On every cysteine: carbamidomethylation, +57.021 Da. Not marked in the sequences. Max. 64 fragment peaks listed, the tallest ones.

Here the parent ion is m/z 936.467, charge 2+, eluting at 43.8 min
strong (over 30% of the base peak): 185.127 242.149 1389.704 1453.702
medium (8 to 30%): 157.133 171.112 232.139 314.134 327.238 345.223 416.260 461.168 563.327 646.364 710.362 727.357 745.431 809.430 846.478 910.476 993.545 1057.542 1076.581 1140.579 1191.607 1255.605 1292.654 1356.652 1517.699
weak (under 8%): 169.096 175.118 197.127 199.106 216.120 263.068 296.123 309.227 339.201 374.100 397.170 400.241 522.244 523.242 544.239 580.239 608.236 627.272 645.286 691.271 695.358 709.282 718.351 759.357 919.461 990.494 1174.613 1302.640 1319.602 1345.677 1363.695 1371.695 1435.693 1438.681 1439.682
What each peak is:
157.13 a2
175.12 y1
185.13 b2
232.14 y2
242.15 b3
296.12 PTD-H2O internal
314.13 PTD internal
345.22 y3
416.26 y4
461.17 PTDM(+15.99) internal
563.33 y5
608.24 PTDM(+15.99)F internal
646.36 y6-CH4SO
709.28 PTDM(+15.99)FT internal
710.36 y6
727.36 y13-CH4SO^2
745.43 y7-CH4SO
759.36 y13^2
809.43 y7
846.48 y8-CH4SO
910.48 y8
993.55 y9-CH4SO
1057.54 y9
1140.58 y10-CH4SO
1255.61 y11-CH4SO
1319.60 y11
1356.65 y12-CH4SO
1453.70 y13-CH4SO
1517.70 y13
Likeliest peptide: ALGIPTDM(+15.99)FTVM(+15.99)FAIGR (confidence 0.99)
Chemical formula: C84H134N20O24S2
Calculated monoisotopic mass: 1870.9321 Da
Matched intensity: 62%
Bond coverage: 13 of 16
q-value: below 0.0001
Protein: Citrate synthase (Fjoh_0367, A5FN11)
Order not shown by the fragments: A1-L2, P5-T6, D7-M8

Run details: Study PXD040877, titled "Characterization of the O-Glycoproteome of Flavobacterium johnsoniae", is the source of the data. The analysed material came from Flavobacterium johnsoniae UW101. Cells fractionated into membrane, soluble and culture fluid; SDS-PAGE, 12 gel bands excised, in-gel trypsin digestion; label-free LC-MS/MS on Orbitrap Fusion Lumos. Experimental condition: strain: UW101; material: soluble fraction; extract: SDS-PAGE gel bands, trypsin digest. The digestion used trypsin. Acquisition was done on Orbitrap Fusion Lumos.